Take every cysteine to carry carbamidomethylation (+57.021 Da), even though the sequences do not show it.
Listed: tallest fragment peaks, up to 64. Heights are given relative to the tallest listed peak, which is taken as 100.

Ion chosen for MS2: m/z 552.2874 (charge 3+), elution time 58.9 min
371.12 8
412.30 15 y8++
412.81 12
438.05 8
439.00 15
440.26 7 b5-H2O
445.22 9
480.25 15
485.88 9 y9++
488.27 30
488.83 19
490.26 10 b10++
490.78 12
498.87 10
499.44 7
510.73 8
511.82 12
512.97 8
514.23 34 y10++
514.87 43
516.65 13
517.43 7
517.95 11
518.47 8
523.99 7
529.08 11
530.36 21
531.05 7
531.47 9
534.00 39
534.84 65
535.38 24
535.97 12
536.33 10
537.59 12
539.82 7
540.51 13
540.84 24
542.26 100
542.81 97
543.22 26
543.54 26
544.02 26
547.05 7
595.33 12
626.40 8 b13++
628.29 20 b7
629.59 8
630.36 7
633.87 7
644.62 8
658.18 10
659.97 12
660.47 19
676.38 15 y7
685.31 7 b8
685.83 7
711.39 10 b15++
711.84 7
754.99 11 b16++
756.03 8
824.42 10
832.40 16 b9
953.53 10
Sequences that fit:
* ISGAEAVGFFQGSGLSK - 90%
Modified residues: none
Chemical formula: C74H115N19O24
Calculated mass: 1653.8362 Da
Bonds covered: 7 of 16
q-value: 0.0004
Measured neutral mass: 1653.840 Da

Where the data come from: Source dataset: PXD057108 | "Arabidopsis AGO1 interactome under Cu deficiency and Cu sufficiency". Organism(s): Arabidopsis thaliana. Protein cleavage by trypsin. The fragmentation method was CID, and the measurements were made on Orbitrap Fusion. Fragments were measured at unit resolution, so match them within 0.5 m/z.